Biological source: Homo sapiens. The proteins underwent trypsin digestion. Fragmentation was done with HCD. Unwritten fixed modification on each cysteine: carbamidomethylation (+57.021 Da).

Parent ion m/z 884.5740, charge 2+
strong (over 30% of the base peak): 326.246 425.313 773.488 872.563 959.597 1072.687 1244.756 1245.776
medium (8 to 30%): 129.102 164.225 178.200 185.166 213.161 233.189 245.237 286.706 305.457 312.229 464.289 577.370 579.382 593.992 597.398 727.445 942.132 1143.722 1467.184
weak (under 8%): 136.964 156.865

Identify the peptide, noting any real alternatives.
VLLVVTALSVPVLFLGK (0.99)

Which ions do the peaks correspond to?
773.488 (y7), 1072.687 (y10), 326.246 (b3), 872.563 (y8), 959.597 (y9), 425.313 (b4), 1244.756 (y12), 213.161 (b2), 1143.722 (y11), 464.289 (y4), 312.229 (internal-LVV), 185.166 (a2), 577.370 (y5), 129.102 (y1-H2O)